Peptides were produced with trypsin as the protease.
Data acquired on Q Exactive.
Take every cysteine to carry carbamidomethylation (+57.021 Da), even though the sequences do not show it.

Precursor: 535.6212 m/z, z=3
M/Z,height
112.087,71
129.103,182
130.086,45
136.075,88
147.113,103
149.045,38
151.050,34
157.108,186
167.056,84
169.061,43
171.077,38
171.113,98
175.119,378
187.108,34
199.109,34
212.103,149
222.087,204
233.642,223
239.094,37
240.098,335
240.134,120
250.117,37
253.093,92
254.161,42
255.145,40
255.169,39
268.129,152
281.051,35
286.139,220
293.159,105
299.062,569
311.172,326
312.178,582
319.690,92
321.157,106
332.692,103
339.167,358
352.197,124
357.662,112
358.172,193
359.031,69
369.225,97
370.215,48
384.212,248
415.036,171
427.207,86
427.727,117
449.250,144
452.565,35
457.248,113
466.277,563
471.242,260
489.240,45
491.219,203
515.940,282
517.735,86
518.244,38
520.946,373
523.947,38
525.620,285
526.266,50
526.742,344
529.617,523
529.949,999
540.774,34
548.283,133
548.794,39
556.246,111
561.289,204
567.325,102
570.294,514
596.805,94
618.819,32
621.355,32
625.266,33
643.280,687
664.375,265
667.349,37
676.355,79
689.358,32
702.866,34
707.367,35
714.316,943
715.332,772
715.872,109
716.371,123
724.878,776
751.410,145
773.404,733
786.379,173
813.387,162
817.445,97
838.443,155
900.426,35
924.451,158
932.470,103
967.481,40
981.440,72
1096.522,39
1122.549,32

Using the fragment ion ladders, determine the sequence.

The neutral mass calculated from the precursor m/z 535.6212 and charge 3+ is 1603.842 Da.

y series | from C-terminus | start H2O + H+ (19.018):
y1 175.119: +156.101 = R
y3 369.225: +194.106 = maybe P + P
y4 466.277: +97.052 = P
y5 567.325: +101.048 = T
y6 664.375: +97.050 = P
y7 751.410: +87.035 = S
y8 838.443: +87.033 = S
y9 967.481: +129.038 = E
y10 1096.522: +129.041 = E
How far from the last y ion to MH+? 508.33 = unidentified residues

What the steps support is [508.33 Da]EESSPTP[194.106 Da]R; they leave the rest open.

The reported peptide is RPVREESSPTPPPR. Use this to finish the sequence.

508.33: RPVR, 508.323 by calculation
194.106: PP, 194.106 by calculation
The peptide's calculated mass is 1603.843 Da.

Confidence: firm
Assigned peaks: 112.087 (immonium R-NH3), 157.108 (y1-H2O), 175.119 (y1), 233.642 (y4^2), 254.161 (b2), 255.145 (y2-NH3), 255.169 (b4^2), 268.129 (internal SPT-H2O), 286.139 (internal SPT), 319.690 (b5^2), 332.692 (y6^2), 352.197 (y3-NH3), 369.225 (y3), 384.212 (b6^2), 427.727 (b7^2), 449.250 (y4-NH3), 466.277 (y4), 471.242 (b8^2), 529.617 (prec-H2O^3), 529.949 (prec-NH3^3), 561.289 (b10-H2O^2), 567.325 (y5), 570.294 (b10^2), 618.819 (b11^2), 664.375 (y6), 667.349 (b12^2), 676.355 (y12^2), 707.367 (b13-NH3^2), 715.872 (b13^2), 716.371 (y13-NH3^2), 724.878 (y13^2), 751.410 (y7), 838.443 (y8), 924.451 (b8-NH3), 967.481 (y9), 1096.522 (y10), 1122.549 (b10-NH3)